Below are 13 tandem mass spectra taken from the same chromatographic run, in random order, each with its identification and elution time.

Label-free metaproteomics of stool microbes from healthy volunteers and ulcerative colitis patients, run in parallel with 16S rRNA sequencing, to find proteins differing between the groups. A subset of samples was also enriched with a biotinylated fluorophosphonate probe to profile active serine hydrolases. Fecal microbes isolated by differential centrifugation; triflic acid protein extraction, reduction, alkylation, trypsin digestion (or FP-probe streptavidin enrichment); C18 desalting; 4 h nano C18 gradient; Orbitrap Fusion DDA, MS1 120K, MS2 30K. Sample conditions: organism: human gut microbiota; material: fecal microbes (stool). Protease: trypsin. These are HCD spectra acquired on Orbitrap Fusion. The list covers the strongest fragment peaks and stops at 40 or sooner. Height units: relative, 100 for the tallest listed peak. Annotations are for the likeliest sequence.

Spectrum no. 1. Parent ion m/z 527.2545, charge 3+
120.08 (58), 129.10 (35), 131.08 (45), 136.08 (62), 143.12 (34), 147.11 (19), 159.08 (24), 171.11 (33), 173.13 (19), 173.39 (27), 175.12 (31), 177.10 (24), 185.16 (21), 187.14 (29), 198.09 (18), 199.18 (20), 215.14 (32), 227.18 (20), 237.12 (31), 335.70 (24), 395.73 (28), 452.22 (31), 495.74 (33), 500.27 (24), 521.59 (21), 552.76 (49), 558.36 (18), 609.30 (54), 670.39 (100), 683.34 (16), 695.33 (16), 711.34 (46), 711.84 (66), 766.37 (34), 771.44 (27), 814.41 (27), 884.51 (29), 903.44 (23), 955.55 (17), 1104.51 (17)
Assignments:
y1 +R: 175.12
y5: 695.33
y6 +A: 766.37
y7 +H: 903.44
y7²⁺: 452.22
y8²⁺ +S: 495.74
y9 +N: 1104.51
y9²⁺: 552.76
y10²⁺ +L: 609.30
y12²⁺ +GF: 711.34
b2 +GT: 159.08
b3-H2O: 198.09
a2: 131.08
F immonium: 120.08
Y immonium: 136.08
y12²⁺+i: 711.84
Proposed sequence: GTGFLNSHADEIYR
How sure: 0.99
Also possible: none in contention
Elution time: 81.0 minutes

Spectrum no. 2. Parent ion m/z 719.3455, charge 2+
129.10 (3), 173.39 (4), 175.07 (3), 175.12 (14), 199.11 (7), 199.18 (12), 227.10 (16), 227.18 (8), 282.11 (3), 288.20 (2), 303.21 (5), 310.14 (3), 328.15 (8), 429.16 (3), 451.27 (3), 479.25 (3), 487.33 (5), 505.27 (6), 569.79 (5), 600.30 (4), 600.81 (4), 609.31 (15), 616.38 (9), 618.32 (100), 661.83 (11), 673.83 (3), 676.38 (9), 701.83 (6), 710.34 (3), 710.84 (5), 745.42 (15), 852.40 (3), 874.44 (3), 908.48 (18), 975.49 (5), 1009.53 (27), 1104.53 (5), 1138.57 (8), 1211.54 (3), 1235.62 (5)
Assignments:
y1 +R: 175.12
y2 +K: 303.21
y4 +AL: 487.33
y5 +E: 616.38
y6 +E: 745.42
y7 +Y: 908.48
y8 +T: 1009.53
y8²⁺: 505.27
y9 +E: 1138.57
y9²⁺: 569.79
y10 +P: 1235.62
y10²⁺: 618.32
y11²⁺ +S: 661.83
b4: 429.16
y10-H2O²⁺: 609.31
b3-H2O: 282.11
a2: 175.07
precursor-H2O²⁺: 710.34
internal-PE-CO: 199.11
internal-PE: 227.10
internal-PET-H2O: 310.14
internal-PET: 328.15
precursor-H2O²⁺+i: 710.84
Proposed sequence: DSPETYEEALKR
How sure: 0.99
Also possible: none in contention
Elution time: 72.1 minutes

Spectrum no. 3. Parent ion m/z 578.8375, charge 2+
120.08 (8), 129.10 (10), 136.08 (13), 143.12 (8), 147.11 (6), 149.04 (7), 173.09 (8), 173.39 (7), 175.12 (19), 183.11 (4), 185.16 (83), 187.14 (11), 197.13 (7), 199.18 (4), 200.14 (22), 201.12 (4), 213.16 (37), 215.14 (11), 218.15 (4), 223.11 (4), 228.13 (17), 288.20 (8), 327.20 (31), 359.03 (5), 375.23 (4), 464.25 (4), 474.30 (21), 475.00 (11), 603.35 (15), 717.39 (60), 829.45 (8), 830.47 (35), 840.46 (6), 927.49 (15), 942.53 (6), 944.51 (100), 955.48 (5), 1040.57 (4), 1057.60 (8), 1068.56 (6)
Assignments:
y1 +R: 175.12
y2 +I: 288.20
y4 +SV: 474.30
y5 +E: 603.35
y6 +N: 717.39
y7 +L: 830.47
y8 +N: 944.51
y9 +L: 1057.60
b2 +VL: 213.16
b3 +N: 327.20
y8-NH3: 927.49
y8-NH3²⁺: 464.25
y9-NH3: 1040.57
a2: 185.16
internal-LN-CO: 200.14
internal-LN: 228.13
Proposed sequence: VLNLNESVIR
How sure: 0.99
Also possible: none in contention
Elution time: 90.7 minutes

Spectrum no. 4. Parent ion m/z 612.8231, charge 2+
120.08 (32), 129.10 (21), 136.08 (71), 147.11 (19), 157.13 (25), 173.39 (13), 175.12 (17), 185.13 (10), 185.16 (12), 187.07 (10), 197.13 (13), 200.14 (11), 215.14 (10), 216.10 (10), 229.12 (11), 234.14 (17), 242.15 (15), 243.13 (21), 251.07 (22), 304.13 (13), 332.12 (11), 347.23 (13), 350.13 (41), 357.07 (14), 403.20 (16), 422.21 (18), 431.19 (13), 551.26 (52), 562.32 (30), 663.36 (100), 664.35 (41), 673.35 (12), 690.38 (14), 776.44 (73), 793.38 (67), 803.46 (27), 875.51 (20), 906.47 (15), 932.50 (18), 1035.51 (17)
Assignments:
y1 +R: 175.12
y6: 663.36
y7 +I: 776.44
y8 +V: 875.51
b2 +EG: 187.07
b3 +Y: 350.13
b3-H2O: 332.12
b4-H2O: 431.19
F immonium: 120.08
Y immonium: 136.08
Proposed sequence: EGYVIGNLFGR
How sure: 0.99
Also possible: none in contention
Elution time: 143.3 minutes

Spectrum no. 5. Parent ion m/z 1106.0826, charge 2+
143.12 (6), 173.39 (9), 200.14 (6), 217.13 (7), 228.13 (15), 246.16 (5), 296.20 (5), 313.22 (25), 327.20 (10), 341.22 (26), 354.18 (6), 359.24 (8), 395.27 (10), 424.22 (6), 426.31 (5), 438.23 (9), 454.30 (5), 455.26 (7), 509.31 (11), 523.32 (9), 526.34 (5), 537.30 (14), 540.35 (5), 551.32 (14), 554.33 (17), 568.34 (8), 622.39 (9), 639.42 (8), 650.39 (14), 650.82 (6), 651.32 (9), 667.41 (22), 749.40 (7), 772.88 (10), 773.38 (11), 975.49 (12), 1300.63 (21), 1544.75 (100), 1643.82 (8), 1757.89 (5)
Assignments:
y2 +AR: 246.16
y3 +L: 359.24
y6 +FQD: 749.40
y8 +PE: 975.49
y11 +PNN: 1300.63
y11²⁺: 650.82
y13 +PF: 1544.75
y13²⁺: 772.88
y14 +V: 1643.82
b3 +LGG: 228.13
b4 +I: 341.22
b5 +I: 454.30
b6 +N: 568.34
b7 +V: 667.41
b6-NH3: 551.32
b7-NH3: 650.39
a2: 143.12
a3: 200.14
a4: 313.22
a5: 426.31
a6: 540.35
a7: 639.42
internal-INV: 327.20
y11²⁺+i: 651.32
y13²⁺+i: 773.38
Proposed sequence: LGGIINVPFPNNPEFQDLAR
How sure: 0.99
Also possible: none in contention
Elution time: 189.7 minutes

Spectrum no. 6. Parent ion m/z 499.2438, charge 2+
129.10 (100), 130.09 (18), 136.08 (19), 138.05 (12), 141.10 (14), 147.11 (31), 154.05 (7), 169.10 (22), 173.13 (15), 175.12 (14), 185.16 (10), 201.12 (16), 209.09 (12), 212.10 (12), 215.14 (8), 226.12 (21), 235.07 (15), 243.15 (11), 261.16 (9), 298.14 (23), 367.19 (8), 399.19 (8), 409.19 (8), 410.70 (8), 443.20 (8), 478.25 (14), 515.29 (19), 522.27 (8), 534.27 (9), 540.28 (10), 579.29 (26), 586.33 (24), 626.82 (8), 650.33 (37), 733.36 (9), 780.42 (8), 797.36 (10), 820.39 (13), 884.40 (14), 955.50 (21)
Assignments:
y1 +R: 175.12
y3 +SM[Oxidation]: 409.19
y4 +L: 522.27
y5 +G: 579.29
y6 +A: 650.33
y7 +M[Oxidation]: 797.36
y7²⁺: 399.19
y8 +S: 884.40
b2 +IS: 201.12
y5-CH4SO: 515.29
y6-CH4SO: 586.33
y7-CH4SO: 733.36
y7-CH4SO²⁺: 367.19
y8-CH4SO: 820.39
a2: 173.13
Proposed sequence: ISM[Oxidation]AGLSM[Oxidation]R
How sure: 0.99
Also possible: none in contention
Elution time: 21.2 minutes

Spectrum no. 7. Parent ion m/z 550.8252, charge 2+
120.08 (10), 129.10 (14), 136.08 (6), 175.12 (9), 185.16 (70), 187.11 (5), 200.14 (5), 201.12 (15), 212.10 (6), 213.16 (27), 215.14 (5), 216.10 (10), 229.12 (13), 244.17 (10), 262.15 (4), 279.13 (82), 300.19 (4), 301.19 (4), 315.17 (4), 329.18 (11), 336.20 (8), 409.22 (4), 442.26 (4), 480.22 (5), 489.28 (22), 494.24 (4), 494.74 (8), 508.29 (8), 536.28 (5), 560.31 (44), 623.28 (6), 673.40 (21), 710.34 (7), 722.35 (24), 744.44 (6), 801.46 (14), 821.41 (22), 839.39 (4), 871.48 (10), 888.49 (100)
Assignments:
y1 +R: 175.12
y2 +S: 262.15
y5 +GAV: 489.28
y6 +A: 560.31
y7 +I: 673.40
y8 +A: 744.44
y9 +G: 801.46
y10 +S: 888.49
b2 +LV: 213.16
b3 +S: 300.19
a2: 185.16
internal-VS: 187.11
internal-SGA: 216.10
internal-VSGA: 315.17
internal-SGAI: 329.18
Proposed sequence: LVSGAIAGAVSR
How sure: 0.99
Also possible: none in contention
Elution time: 59.1 minutes

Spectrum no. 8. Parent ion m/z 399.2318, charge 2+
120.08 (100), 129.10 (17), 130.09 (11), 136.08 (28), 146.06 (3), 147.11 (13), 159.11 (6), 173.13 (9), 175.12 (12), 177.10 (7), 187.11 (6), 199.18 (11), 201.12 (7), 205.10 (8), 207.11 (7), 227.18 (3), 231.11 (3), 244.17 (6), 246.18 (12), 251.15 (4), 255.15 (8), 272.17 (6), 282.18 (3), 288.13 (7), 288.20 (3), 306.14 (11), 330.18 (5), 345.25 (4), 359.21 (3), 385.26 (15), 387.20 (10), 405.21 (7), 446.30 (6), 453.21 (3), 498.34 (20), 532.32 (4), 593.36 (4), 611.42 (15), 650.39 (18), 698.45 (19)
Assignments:
y1 +K: 147.11
y2 +V: 246.18
y3 +V: 345.25
y4 +T: 446.30
y5 +F: 593.36
y6 +G: 650.39
b2 +FG: 205.10
b4 +FT: 453.21
y1-H2O: 129.10
y1-NH3: 130.09
a2: 177.10
internal-TV-CO: 173.13
internal-TV: 201.12
internal-GFT-H2O: 288.13
internal-GFT: 306.14
internal-GFTV: 405.21
F immonium: 120.08
Proposed sequence: FGFTVVK
How sure: 0.99
Also possible: none in contention
Elution time: 78.0 minutes

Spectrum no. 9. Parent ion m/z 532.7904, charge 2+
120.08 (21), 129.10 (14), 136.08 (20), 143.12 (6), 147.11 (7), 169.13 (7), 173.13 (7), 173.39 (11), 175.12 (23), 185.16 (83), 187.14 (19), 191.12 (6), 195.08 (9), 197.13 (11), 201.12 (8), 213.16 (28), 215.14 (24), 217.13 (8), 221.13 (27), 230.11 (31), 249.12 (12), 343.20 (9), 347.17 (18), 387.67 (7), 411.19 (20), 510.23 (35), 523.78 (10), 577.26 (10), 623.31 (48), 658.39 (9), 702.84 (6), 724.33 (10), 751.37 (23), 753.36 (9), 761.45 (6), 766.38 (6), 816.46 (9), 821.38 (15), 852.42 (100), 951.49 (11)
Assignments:
y1 +R: 175.12
y3 +GD: 347.17
y4 +Y: 510.23
y5 +L: 623.31
y6 +Q: 751.37
y7 +T: 852.42
y8 +V: 951.49
b2 +LV: 213.16
a2: 185.16
precursor-H2O²⁺: 523.78
internal-VT-CO: 173.13
internal-VT: 201.12
internal-TQ: 230.11
internal-TQL: 343.20
Y immonium: 136.08
Proposed sequence: LVTQLYGDR
How sure: 0.99
Also possible: none in contention
Elution time: 57.5 minutes

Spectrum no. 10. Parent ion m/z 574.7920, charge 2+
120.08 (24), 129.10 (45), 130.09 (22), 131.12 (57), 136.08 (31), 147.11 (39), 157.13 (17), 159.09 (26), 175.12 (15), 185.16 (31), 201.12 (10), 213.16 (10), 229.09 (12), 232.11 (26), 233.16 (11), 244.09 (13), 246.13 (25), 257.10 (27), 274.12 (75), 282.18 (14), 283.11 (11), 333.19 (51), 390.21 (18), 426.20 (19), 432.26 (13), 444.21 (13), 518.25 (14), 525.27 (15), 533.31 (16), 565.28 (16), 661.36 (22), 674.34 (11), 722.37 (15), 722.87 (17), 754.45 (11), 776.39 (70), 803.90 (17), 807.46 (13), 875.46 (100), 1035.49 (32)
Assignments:
y1 +K: 147.11
y2 +W: 333.19
y3 +V: 432.26
y4 +T: 533.31
y5 +Q: 661.36
y6 +D: 776.39
y7 +V: 875.46
y8 +C[Carbamidomethyl]: 1035.49
y8²⁺: 518.25
b2 +LC[Carbamidomethyl]: 274.12
y1-H2O: 129.10
y1-NH3: 130.09
a2: 246.13
internal-TV: 201.12
internal-DQ: 244.09
internal-VDQT: 444.21
W immonium: 159.09
Proposed sequence: LC[Carbamidomethyl]VDQTVWK
How sure: 0.99
Also possible: none in contention
Elution time: 84.8 minutes

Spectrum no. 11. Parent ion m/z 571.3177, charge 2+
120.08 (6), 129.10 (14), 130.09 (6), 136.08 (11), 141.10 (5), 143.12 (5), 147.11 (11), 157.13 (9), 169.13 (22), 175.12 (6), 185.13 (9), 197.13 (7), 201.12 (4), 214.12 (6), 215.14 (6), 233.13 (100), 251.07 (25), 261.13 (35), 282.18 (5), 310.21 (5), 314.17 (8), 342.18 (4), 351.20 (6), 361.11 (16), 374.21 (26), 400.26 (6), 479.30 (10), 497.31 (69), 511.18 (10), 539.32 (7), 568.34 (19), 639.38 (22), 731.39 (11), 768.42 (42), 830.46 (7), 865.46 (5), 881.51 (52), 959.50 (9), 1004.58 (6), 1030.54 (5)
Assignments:
y1 +K: 147.11
y4 +PGV: 400.26
y5 +P: 497.31
y6 +A: 568.34
y7 +A: 639.38
y8 +E: 768.42
y9 +I: 881.51
b2 +M[Oxidation]I: 261.13
b3 +I: 374.21
y1-H2O: 129.10
y1-NH3: 130.09
b2-CH4SO: 197.13
b3-CH4SO: 310.21
a2: 233.13
precursor-CH4SO²⁺: 539.32
internal-IEA: 314.17
internal-PPGV: 351.20
Proposed sequence: M[Oxidation]IIEAAPPGVK
How sure: 0.99
Also possible: none in contention
Elution time: 57.3 minutes

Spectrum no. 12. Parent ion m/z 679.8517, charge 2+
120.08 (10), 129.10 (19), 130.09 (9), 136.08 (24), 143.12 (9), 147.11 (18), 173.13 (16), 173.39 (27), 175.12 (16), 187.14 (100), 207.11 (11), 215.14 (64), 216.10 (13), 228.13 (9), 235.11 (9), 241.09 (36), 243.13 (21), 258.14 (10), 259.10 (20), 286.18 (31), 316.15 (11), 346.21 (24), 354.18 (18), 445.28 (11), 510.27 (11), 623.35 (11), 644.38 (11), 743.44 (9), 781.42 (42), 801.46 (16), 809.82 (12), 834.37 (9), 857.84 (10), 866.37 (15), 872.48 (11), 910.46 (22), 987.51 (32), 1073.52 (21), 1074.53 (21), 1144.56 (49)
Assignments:
y1 +R: 175.12
y4 +AYT: 510.27
y5 +L: 623.35
y7 +SA: 781.42
y8 +E: 910.46
y9 +Y: 1073.52
y10 +A: 1144.56
b2 +TI: 215.14
b3 +A: 286.18
a2: 187.14
internal-AY-CO: 207.11
internal-AY: 235.11
Y immonium: 136.08
y9+i: 1074.53
Proposed sequence: TIAYESALAYTR
How sure: 0.99
Also possible: none in contention
Elution time: 104.9 minutes

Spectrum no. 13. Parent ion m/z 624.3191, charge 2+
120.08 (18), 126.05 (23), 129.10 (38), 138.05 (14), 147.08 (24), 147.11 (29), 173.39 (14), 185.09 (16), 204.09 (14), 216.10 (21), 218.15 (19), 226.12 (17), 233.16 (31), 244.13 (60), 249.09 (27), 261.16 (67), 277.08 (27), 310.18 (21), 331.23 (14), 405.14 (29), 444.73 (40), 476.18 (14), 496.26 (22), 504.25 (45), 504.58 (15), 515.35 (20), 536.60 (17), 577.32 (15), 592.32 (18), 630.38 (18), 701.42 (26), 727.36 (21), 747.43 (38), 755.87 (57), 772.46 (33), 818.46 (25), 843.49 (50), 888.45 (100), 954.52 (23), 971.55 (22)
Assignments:
y1 +K: 147.11
y2 +A: 218.15
y3 +L: 331.23
y5 +AI: 515.35
y6 +D: 630.38
y7 +A: 701.42
y8 +A: 772.46
y9 +A: 843.49
y10 +Q: 971.55
b2 +M[Oxidation]E: 277.08
b3 +Q: 405.14
b4 +A: 476.18
y1-H2O: 129.10
y10-NH3: 954.52
a2: 249.09
precursor-CH4SO²⁺: 592.32
Proposed sequence: M[Oxidation]EQAAADAILAK
How sure: 0.99
Also possible: none in contention
Elution time: 52.7 minutes